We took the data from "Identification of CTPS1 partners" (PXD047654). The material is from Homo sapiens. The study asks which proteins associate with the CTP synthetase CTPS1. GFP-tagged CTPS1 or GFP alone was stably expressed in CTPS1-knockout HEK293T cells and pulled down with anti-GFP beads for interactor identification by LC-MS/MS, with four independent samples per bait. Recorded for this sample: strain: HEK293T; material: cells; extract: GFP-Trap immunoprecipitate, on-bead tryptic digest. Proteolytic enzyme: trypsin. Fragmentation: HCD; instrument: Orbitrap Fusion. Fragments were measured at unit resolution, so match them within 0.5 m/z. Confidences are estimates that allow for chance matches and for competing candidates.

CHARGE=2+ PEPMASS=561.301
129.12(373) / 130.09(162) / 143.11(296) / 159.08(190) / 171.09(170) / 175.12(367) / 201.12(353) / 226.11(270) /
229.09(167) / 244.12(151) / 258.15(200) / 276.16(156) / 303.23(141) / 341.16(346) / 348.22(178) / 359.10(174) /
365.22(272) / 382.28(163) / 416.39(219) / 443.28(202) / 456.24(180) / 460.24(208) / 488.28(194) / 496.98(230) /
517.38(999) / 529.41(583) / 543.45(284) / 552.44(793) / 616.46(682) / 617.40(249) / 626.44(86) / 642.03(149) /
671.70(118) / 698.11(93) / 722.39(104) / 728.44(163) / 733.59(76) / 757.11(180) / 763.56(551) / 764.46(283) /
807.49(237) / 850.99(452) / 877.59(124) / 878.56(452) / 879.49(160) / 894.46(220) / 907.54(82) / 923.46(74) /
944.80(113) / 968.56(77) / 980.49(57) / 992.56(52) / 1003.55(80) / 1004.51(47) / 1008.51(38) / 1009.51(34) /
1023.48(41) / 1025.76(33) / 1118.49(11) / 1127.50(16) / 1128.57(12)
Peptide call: EAGTPPPIPSR (confidence 99%)
Mods: none | Formula: C49H80N14O16 | Calculated monoisotopic mass: 1120.5877 Da | Matched intensity: 29% | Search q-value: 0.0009 | Organism: Homo sapiens | Order taken from the database: P6-S10
Peak identities:
129.12(373) "unassigned" / 130.09(162) "unassigned" / 143.11(296) "unassigned" / 159.08(190) "unassigned" / 171.09(170) "unassigned" / 175.12(367) "y1" / 201.12(353) "b2" / 226.11(270) "unassigned" /
229.09(167) "unassigned" / 244.12(151) "y2-H2O" / 258.15(200) "b3" / 276.16(156) "unassigned" / 303.23(141) "unassigned" / 341.16(346) "b4-H2O" / 348.22(178) "unassigned" / 359.10(174) "b4 or y3" /
365.22(272) "unassigned" / 382.28(163) "y7²⁺" / 416.39(219) "unassigned" / 443.28(202) "unassigned" / 456.24(180) "b5" / 460.24(208) "unassigned" / 488.28(194) "unassigned" / 496.98(230) "y10²⁺" /
517.38(999) "unassigned" / 529.41(583) "unassigned" / 543.45(284) "unassigned" / 552.44(793) "precursor-H2O²⁺" / 616.46(682) "unassigned" / 617.40(249) "unassigned" / 626.44(86) "unassigned" / 642.03(149) "unassigned" /
671.70(118) "unassigned" / 698.11(93) "unassigned" / 722.39(104) "unassigned" / 728.44(163) "unassigned" / 733.59(76) "unassigned" / 757.11(180) "unassigned" / 763.56(551) "y7" / 764.46(283) "y7 iso1" /
807.49(237) "unassigned" / 850.99(452) "unassigned" / 877.59(124) "unassigned" / 878.56(452) "unassigned" / 879.49(160) "unassigned" / 894.46(220) "unassigned" / 907.54(82) "unassigned" / 923.46(74) "unassigned" /
944.80(113) "unassigned" / 968.56(77) "unassigned" / 980.49(57) "unassigned" / 992.56(52) "y10" / 1003.55(80) "unassigned" / 1004.51(47) "unassigned" / 1008.51(38) "unassigned" / 1009.51(34) "unassigned" /
1023.48(41) "unassigned" / 1025.76(33) "unassigned" / 1118.49(11) "unassigned" / 1127.50(16) "unassigned" / 1128.57(12) "unassigned"